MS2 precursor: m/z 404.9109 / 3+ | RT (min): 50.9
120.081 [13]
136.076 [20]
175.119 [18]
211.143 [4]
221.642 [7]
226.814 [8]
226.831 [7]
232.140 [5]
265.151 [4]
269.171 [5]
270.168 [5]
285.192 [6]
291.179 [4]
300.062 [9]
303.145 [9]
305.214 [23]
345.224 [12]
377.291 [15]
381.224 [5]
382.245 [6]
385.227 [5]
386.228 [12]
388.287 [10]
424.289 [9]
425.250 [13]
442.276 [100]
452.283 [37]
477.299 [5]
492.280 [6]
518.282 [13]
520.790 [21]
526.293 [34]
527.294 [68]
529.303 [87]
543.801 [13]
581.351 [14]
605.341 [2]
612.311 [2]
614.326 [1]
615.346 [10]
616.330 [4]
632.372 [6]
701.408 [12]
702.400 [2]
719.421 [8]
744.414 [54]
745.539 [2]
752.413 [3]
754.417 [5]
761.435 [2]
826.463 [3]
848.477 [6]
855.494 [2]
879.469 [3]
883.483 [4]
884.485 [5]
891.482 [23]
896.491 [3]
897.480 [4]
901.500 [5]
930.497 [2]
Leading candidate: [TMTpro]-FYRPLGR, secure
Calculated monoisotopic mass: 1211.7100 Da
Matched intensity: 46%
Bond coverage: 6 of 6
Residues the ladder does not order: none
Fragment ions: y4 (442.276), y6-NH3 (744.414), b1 (452.283), whole tag (305.214), Imm-Y (136.076), y1 (175.119), y5-NH3 (581.351), y4-NH3 (425.250), Imm-F (120.081), y3 (345.224), b3(2+) (386.228), b2 (615.346), a1 (424.289), y4(2+) (221.642), y2 (232.140), b3-NH3 (754.417), y6(2+) (381.224), int PL (211.143), y5-NH3(2+) (291.179), y6 (761.435)

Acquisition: Peptides were produced with trypsin as the protease. Analysis was carried out on Orbitrap Fusion Lumos.